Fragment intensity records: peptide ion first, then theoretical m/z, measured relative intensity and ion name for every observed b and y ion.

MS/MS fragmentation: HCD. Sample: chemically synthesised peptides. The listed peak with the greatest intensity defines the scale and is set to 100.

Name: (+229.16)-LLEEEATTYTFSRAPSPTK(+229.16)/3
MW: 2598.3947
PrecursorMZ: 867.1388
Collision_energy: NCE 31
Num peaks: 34
287.692 10 y3^2
331.208 4 y4^2
343.254 82 b1
376.276 39 y1
379.734 10 y5^2
415.253 4 y6^2
456.338 43 b2
477.323 4 y2
493.303 4 y7^2
536.819 5 y8^2
574.376 42 y3
585.381 46 b3
610.353 8 y9^2
660.877 12 y10^2
661.408 16 y4
714.424 25 b4
742.409 14 y11^2
758.461 92 y5
792.933 18 y12^2
829.498 50 y6
843.466 67 b5
878.975 44 y14^2
885.959 50 b13^2
914.503 27 b6
921.478 29 b14^2
943.497 46 y15^2
1008.018 55 y16^2
1015.551 17 b7
1072.539 68 y17^2
1129.081 100 y18^2
1219.700 5 y9
1279.662 7 b9
1380.710 7 b10
1584.858 6 y12

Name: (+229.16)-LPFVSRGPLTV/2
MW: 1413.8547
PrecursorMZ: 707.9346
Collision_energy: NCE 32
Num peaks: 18
219.134 5 y2
343.254 100 b1
429.271 1 y4
440.307 1 b2
465.292 7 b6^2
486.292 2 y5
493.803 4 b7^2
536.811 3 y10^2
587.375 2 b3
598.871 4 b9^2
649.395 7 b10^2
686.444 8 b4
729.425 3 y7
773.476 2 b5
828.494 2 y8
929.577 1 b6
975.562 2 y9
1072.615 58 y10

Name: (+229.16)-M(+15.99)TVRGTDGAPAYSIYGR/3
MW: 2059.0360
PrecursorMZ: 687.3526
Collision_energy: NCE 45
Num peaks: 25
175.119 100 y1
232.140 27 y2
377.206 4 b1
395.204 28 y3
446.250 2 b6^2
463.740 3 y8^2
478.253 9 b2
508.288 19 y4
532.274 9 b8^2
567.792 11 b9^2
577.322 7 b3
595.320 39 y5
651.837 3 b11^2
742.368 7 y14^2
758.383 42 y6
776.885 8 b13^2
791.902 36 y15^2
829.420 42 y7
842.426 9 y16^2
926.473 84 y8
997.510 12 y9
1054.532 93 y10
1169.559 15 y11
1270.606 6 y12
1327.628 21 y13

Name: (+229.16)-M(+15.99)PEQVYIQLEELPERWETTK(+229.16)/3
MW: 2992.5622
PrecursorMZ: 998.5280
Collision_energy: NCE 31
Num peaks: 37
376.276 10 y1
377.206 56 b1
477.323 4 y2
525.301 19 y6^2
578.371 14 y3
603.301 4 b3
638.348 9 y8^2
694.890 43 y9^2
707.414 3 y4
731.360 5 b4
759.412 20 y10^2
823.933 4 y11^2
830.428 9 b5
880.475 5 y12^2
893.493 8 y5
944.504 9 y13^2
993.491 17 b6
1001.046 6 y14^2
1049.594 2 y6
1051.046 3 b15^2
1082.578 15 y15^2
1106.575 6 b7
1132.112 8 y16^2
1144.085 1 b16^2
1196.141 11 y17^2
1208.606 4 b17^2
1234.634 4 b8
1260.663 4 y18^2
1275.689 9 y8
1309.189 73 y19^2
1309.654 100 b19^2
1476.761 3 b10
1517.816 2 y10
1605.803 4 b11
1646.859 2 y11
1718.887 1 b12
1759.943 1 y12

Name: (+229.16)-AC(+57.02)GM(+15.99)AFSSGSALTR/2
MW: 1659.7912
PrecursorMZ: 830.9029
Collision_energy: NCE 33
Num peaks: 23
175.119 97 y1
276.167 13 y2
301.207 100 b1
389.251 8 y3
460.288 16 y4
461.238 44 b2
518.259 22 b3
547.320 6 y5
604.341 28 y6
665.295 14 b4
691.373 26 y7
736.332 18 b5
778.405 40 y8
883.400 13 b6
925.474 27 y9
970.432 7 b7
996.511 31 y10
1200.568 4 y12
1201.518 5 b10
1272.555 6 b11
1360.598 6 y13
1385.639 4 b12
1486.687 4 b13

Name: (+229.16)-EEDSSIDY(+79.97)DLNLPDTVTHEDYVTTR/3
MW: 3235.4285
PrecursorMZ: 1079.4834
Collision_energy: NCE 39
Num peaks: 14
175.119 23 y1
276.167 10 y2
359.213 17 b1
377.214 14 y3
476.283 5 y4
488.255 17 b2
603.282 58 b3
639.346 13 y5
690.314 27 b4
777.346 83 b5
883.416 4 y7
890.430 43 b6
1005.457 100 b7
1020.474 4 y8

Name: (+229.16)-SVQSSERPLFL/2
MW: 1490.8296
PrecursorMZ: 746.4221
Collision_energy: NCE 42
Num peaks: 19
132.102 6 y1
279.170 39 y2
317.202 100 b1
416.271 59 b2
489.307 17 y4
502.272 31 b7^2
544.329 75 b3
550.799 4 b8^2
607.341 6 b9^2
631.361 41 b4
645.408 24 y5
680.875 4 b10^2
718.393 31 b5
774.451 3 y6
847.436 33 b6
861.483 6 y7
948.515 13 y8
1076.573 14 y9
1175.642 14 y10

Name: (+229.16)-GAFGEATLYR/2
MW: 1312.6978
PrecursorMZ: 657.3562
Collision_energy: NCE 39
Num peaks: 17
175.119 100 y1
287.192 25 b1
338.182 14 y2
358.229 32 b2
451.266 7 y3
505.297 21 b3
552.314 5 y4
562.319 19 b4
623.351 35 y5
691.361 55 b5
752.394 3 y6
762.398 40 b6
809.415 13 y7
863.446 47 b7
956.484 12 y8
976.530 17 b8
1027.521 7 y9

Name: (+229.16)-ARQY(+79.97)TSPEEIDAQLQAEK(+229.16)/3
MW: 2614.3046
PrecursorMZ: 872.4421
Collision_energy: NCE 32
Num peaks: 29
293.187 1 b3^2
301.207 3 b1
376.276 37 y1
409.253 2 y5^2
414.702 2 b4^2
457.308 3 b2
465.226 2 b5^2
505.318 35 y2
508.742 6 b6^2
576.355 66 y3
621.789 19 b8^2
686.311 54 b9^2
704.414 60 y4
742.853 23 b10^2
800.366 100 b11^2
817.498 42 y5
835.885 41 b12^2
899.914 55 b13^2
945.557 15 y6
956.456 13 b14^2
1020.485 12 b15^2
1056.004 3 b16^2
1131.621 12 y8
1242.572 4 b8
1244.705 2 y9
1371.614 6 b9
1484.698 3 b10
1599.725 5 b11
1670.762 4 b12